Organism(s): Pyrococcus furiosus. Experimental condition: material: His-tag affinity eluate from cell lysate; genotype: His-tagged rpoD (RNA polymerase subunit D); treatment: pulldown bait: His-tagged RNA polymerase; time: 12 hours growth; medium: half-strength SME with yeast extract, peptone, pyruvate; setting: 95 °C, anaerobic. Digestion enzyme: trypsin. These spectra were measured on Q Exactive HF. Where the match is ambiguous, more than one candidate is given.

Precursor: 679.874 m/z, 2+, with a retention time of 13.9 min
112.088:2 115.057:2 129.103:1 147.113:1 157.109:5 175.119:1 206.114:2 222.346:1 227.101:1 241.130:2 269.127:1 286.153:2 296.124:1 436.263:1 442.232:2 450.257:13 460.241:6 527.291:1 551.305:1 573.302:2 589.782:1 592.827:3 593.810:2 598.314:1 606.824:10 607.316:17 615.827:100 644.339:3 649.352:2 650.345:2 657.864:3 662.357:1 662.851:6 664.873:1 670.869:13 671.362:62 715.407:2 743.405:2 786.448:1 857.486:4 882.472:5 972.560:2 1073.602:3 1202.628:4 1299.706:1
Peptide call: RETSVAVRPSEK (confidence 99%)
Explained intensity: 47%
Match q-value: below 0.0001
Taxon: Pyrococcus furiosus
Measured neutral mass: 1357.733 Da
Identified fragments: 147.113 y1 | 460.241 y4 | 715.407 y6 | 786.448 y7 | 972.560 y9 | 1073.602 y10 | 1202.628 y11 | 286.153 b2 | 573.302 b5 | 644.339 b6 | 743.405 b7 | 450.257 b8++ | 606.824 b11++ | 129.103 y1-H2O | 442.232 y4-H2O | 592.827 y11-H2O++ | 269.127 b2-NH3 | 882.472 b8-NH3 | 598.314 b11-NH3++ | 670.869 precursor-H2O++ | 671.362 precursor-NH3++ | 112.088 Imm-R-NH3